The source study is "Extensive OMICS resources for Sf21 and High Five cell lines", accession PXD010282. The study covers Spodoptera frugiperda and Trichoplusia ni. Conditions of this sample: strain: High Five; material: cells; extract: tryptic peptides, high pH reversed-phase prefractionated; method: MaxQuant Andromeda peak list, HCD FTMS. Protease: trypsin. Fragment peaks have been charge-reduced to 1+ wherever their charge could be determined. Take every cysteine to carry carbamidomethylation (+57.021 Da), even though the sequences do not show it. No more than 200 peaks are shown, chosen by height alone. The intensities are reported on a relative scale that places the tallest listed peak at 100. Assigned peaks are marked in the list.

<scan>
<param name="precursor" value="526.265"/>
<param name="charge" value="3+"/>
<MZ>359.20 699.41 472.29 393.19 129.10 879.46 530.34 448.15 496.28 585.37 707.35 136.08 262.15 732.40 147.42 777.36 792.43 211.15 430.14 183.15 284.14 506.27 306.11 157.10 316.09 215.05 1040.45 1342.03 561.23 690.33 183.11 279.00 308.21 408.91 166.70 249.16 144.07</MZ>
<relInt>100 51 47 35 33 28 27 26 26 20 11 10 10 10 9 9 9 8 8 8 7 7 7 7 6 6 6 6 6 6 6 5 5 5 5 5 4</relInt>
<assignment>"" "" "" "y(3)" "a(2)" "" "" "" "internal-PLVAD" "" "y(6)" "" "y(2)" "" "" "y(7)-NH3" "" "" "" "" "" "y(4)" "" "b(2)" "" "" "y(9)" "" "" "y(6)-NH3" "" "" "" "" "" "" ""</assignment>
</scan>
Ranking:
- GVPLVADMSSNIMSR | 90%
Chemical formula: C65H113N19O22S2; Calculated mass: 1575.7749 Da; Explained intensity: 26%; Bonds covered: 6 of 14; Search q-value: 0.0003; Protein match: Phosphoserine aminotransferase (LOC113500574, A0A7E5W997); Residues: 165-179